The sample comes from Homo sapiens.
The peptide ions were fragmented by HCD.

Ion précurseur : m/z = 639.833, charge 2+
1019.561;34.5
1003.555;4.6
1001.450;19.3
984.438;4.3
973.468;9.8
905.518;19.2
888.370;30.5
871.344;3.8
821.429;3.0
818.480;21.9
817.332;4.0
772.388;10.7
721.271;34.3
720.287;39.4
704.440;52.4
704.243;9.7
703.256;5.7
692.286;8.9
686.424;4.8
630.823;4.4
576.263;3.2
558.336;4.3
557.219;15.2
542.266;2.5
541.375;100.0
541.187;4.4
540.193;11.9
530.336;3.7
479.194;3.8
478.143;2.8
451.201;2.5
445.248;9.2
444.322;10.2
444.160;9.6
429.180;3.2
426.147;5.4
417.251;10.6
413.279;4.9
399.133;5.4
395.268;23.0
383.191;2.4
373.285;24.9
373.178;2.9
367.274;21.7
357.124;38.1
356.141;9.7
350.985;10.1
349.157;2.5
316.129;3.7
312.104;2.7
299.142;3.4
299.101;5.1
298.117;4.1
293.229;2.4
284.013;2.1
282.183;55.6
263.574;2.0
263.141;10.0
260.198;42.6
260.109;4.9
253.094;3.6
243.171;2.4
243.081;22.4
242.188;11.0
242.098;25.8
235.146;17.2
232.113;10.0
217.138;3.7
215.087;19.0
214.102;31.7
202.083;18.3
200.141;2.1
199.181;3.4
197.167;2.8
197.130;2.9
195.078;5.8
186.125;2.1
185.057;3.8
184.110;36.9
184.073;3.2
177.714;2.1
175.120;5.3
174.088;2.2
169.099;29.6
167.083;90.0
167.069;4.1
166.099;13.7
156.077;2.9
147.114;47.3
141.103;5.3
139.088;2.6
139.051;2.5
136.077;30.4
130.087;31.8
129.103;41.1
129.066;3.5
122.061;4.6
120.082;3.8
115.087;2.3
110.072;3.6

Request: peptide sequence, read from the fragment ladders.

The neutral mass calculated from the precursor m/z 639.833 and charge 2+ is 1277.651 Da.

Reading from the C-terminal end, the y series starts at water plus a proton (19.018):
y1 147.114: +128.096 = K
y2 260.198: +113.084 = L/I
y3 373.285: +113.087 = L/I
y4 444.322: +71.037 = A
y5 541.375: +97.053 = P
y6 704.440: +163.065 = Y
y7 818.480: +114.040 = N
y8 905.518: +87.038 = S
y9 1019.561: +114.043 = N
The whole peptide (MH+) lies 259.10 above the last y ion, matching a gap (could be C(+57.02) + V, or M + Q, in either order)

From these steps alone: <259.10>NSNYPALLK. Read L as L or I.

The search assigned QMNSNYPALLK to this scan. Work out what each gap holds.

- QM: calculated 259.099, observed 259.10
Its calculated mass is 1277.644 Da, and the precursor gives 1277.651.

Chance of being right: 99%
Peak identities: y1-H2O at 129.103, y1-NH3 at 130.087, imm(Y) at 136.077, int(PA-CO) at 141.103, y1 at 147.114, int(PA) at 169.099, int(NS-CO) at 174.088, int(NS-H2O) at 184.073, int(NS) at 202.083, a2 at 232.113, b2-H2O at 242.098, y2-H2O at 242.188, b2-NH3 at 243.081, y2-NH3 at 243.171, b2 at 260.109, y2 at 260.198, int(PAL) at 282.183, int(NSN-H2O) at 298.117, int(NSN) at 316.129, b3-H2O at 356.141, b3-NH3 at 357.124, y3 at 373.285, int(PALL) at 395.268, b4-NH3 at 444.160, y4 at 444.322, int(YPAL) at 445.248, int(NSNY) at 479.194, y5 at 541.375, b5-H2O at 557.219, prec-H2O²⁺ at 630.823, y6 at 704.440, b6-H2O at 720.287, b6-NH3 at 721.271, b7-H2O at 817.332, y7 at 818.480, b8-H2O at 888.370, y8 at 905.518, y9 at 1019.561